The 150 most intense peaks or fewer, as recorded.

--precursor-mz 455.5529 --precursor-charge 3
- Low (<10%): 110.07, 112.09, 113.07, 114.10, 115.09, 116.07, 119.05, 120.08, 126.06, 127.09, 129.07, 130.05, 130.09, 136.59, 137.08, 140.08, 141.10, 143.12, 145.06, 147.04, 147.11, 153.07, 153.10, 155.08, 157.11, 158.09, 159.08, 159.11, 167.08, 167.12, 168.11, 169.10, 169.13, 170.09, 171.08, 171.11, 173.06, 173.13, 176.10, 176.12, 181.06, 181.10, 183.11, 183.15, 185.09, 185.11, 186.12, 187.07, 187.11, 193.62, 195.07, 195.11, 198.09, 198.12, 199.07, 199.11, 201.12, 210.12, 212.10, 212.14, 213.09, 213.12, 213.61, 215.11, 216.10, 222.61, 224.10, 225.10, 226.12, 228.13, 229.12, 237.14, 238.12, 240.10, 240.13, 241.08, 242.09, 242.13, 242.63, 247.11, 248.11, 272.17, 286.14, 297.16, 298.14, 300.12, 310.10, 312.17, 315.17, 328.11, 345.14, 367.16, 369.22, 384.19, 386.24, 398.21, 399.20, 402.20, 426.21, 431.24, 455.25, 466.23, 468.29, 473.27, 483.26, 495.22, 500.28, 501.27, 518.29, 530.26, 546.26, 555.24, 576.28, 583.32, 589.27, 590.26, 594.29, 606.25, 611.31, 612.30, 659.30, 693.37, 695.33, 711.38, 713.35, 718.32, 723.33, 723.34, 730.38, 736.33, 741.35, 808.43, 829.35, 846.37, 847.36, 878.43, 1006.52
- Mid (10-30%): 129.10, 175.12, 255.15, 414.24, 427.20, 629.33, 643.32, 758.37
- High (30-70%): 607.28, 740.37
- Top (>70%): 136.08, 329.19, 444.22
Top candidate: KGEVSQEYN(+0.98)GPR
Confidence in the match: 99%
PTMs: deamidation on N9; Theoretical neutral mass: 1363.6368 Da; Error: +0.0 ppm; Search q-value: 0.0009; Precursor neutral mass: 1363.637 Da; Order not fixed by the main ion series: K1-G2
Peak annotations: immonium Y (136.08) | y3 (329.19) | y4 (444.22) | y5 (607.28) | b4 (414.24) | y1 (175.12) | b7 (758.37) | y4-NH3 (427.20) | b6 (629.33) | y2-NH3 (255.15) | b5-H2O (483.26) | y6 (736.33) | b3 (315.17) | a4 (386.24) | b5 (501.27) | y2 (272.17) | b7-NH3 (741.35) | immonium Y isotope (137.08) | y3-NH3 (312.17) | b3-H2O (297.16) | internal SQ (216.10) | b6-NH3 (612.30) | b6-H2O (611.31) | y6-H2O (718.32) | internal SQ-H2O (198.09) | y5-NH3 (590.26) | y1-NH3 (158.09) | b2 (186.12) | b5-H2O++ (242.13) | a7 (730.38) | b3-NH3 (298.14) | internal GEV (286.14) | a5 (473.27) | internal SQE (345.14) | internal GE (187.07) | b2-NH3 (169.10) | internal GP (155.08) | immonium R-NH3 (112.09) | y7-NH3 (847.36) | internal GP-CO (127.09) | y4++ (222.61) | internal VS (187.11) | internal N(+0.98)G-CO (145.06) | y7-H2O (846.37) | y1-H2O (157.11) | internal N(+0.98)G (173.06) | b4-NH3++ (199.11) | internal VS-CO (159.11) | y1 isotope (176.12) | internal EV-CO (201.12) | y2++ (136.59) | internal EV (229.12) | b5-H2O++ isotope (242.63) | internal GE-CO (159.08) | b2-H2O (168.11)

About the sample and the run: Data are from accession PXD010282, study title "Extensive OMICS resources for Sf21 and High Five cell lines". The study covers Spodoptera frugiperda and Trichoplusia ni. Peptides were generated by digestion with trypsin. These are deconvoluted peaks, so an ion of higher charge, the precursor included, can appear at its 1+ m/z.